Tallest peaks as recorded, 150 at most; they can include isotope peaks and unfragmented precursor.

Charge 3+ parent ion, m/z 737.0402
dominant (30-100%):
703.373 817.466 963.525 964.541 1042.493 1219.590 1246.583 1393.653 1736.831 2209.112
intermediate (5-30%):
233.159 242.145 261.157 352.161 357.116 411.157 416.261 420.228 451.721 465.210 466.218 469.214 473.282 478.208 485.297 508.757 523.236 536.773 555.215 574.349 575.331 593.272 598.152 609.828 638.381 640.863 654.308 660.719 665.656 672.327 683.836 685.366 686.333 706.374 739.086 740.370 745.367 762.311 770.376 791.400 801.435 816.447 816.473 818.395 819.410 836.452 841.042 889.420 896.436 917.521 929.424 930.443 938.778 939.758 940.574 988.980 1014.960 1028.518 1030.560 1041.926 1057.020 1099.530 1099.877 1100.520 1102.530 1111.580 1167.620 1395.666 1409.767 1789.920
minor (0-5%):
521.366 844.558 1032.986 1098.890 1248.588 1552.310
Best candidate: PGPAPHDQELGFFLETGLQR (prob. 99%)
Elemental formula: C100H149N27O30 | Precursor mass error: +1.1 ppm | Intensity explained: 41% | Bonds covered: 11 of 19 | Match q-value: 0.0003 | Source protein: Tetratricopeptide repeat protein 7B (TTC7B, Q86TV6) | Neutral mass: 2208.099 Da
Peak annotations: 703.373 (y(6)) | 1246.583 (b(12)) | 1393.653 (b(13)) | 2209.112 (precursor) | 963.525 (y(8)) | 1042.493 (b(10)) | 1736.831 (b(16)) | 1099.530 (b(11)) | 473.282 (y(4)) | 685.366 (y(6)-H2O) | 818.395 (b(15)^2) | 816.447 (y(7)) | 1167.620 (y(10)) | 640.863 (y(11)^2) | 465.210 (b(9)^2) | 1789.920 (y(15)) | 420.228 (b(5)) | 745.367 (b(14)-NH3^2) | 478.208 (int(PHDQ)) | 654.308 (b(7)-H2O) | 929.424 (b(9)) | 416.261 (y(3)) | 1409.767 (y(12))

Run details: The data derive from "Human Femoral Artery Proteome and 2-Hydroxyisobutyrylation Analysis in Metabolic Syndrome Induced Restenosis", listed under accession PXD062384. Sample source (organism): Homo sapiens. The proteins had been digested by trypsin. The instrument was timsTOF Pro. Peaks come from MaxQuant's processed lists, in which most multiply charged fragments are given as 1+.